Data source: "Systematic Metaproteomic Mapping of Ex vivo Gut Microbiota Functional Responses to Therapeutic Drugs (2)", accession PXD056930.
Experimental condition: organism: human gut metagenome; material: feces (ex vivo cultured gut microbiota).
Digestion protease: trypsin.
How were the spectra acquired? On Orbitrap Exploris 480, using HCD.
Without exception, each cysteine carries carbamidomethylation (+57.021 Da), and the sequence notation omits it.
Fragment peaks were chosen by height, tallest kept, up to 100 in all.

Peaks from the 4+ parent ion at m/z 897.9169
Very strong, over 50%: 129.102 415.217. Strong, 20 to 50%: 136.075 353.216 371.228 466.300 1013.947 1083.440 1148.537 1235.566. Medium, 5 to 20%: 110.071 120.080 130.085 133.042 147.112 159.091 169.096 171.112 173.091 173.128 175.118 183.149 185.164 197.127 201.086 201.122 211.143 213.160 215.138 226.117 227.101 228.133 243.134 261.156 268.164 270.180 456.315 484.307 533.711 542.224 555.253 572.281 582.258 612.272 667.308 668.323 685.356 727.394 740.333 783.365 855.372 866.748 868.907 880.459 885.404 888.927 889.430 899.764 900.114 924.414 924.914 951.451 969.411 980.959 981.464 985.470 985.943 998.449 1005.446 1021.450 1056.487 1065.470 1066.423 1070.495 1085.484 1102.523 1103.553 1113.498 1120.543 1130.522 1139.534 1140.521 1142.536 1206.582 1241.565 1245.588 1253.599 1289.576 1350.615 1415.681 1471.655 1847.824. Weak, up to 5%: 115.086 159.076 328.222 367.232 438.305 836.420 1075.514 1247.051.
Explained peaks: 147.112 y_1 | 261.156 y_2 | 783.365 y_7 | 998.449 y_9 | 1113.498 y_10 | 1241.565 y_11 | 1471.655 y_13 | 1013.947 y_18^2 | 1070.495 y_19^2 | 1148.537 y_21^2 | 1253.599 y_23^2 | 1142.536 y_30^3 | 612.272 b_4 | 740.333 b_5 | 855.372 b_6 | 969.411 b_7 | 1083.440 b_8 | 542.224 b_8^2 | 1350.615 b_11 | 129.102 y_1-H2O | 130.085 y_1-NH3 | 1005.446 y_18-NH3^2 | 1139.534 y_21-H2O^2 | 1066.423 b_8-NH3 | 533.711 b_8-NH3^2 | 268.164 int. PLG | 270.180 int. LGV | 367.232 int. PLGV | 120.080 imm(F) | 136.075 imm(Y)
Best hit: YRYEQDNNPLGVIGSFTYTEKDNTSNGTYNK (99%)
PTMs: none; Elemental formula: C156H230N42O56; Share of listed intensity explained: 34%; Bond coverage: 17 of 30; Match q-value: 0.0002; Neutral mass: 3587.638 Da